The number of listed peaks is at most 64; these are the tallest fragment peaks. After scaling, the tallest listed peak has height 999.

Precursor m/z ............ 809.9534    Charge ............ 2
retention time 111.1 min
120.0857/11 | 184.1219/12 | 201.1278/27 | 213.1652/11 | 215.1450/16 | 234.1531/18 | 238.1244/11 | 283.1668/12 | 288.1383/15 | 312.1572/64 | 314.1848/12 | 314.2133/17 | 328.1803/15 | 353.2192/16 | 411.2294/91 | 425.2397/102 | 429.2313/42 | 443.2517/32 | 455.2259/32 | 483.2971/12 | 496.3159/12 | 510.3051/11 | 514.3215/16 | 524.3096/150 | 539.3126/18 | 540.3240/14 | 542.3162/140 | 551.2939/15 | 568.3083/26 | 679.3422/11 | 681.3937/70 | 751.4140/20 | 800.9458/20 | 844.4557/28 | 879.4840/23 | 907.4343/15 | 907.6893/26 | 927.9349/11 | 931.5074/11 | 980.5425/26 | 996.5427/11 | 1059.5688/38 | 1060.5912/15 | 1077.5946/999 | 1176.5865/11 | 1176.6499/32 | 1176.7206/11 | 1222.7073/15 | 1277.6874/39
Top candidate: IDITVPTGAQIIYSK
How sure: 99%
Modified residues: none | Formula: C74H123N17O23 | Calculated monoisotopic mass: 1617.8978 Da | Intensity explained: 73% | Backbone bonds with an ion: 7 of 14 | Precursor neutral mass: 1617.892 Da | Residues whose order the peaks leave open: I1-I3, G8-Q10, Y13-K15
Peak identities: 879.4840: y8+, 980.5425: y9+, 1077.5946: y10+, 1176.6499: y11+, 1277.6874: y12+, 443.2517: b4+, 542.3162: b5+, 996.5427: b10+, 1222.7073: b12+, 1059.5688: y10-H2O+, 425.2397: b4-H2O+, 524.3096: b5-H2O+, 314.2133: a3+, 514.3215: a5+, 800.9458: parent-H2O++, 429.2313: int DITV, 455.2259: int PTGAQ, 568.3083: int PTGAQI

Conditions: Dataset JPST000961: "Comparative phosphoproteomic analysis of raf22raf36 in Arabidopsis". Sample source (organism): Arabidopsis thaliana. Phosphopeptide-enriched protein digests from Arabidopsis plants analysed by LC-MS/MS on a TripleTOF 5600. Proteins were subjected to digestion with trypsin. The peptides were measured on TripleTOF 5600.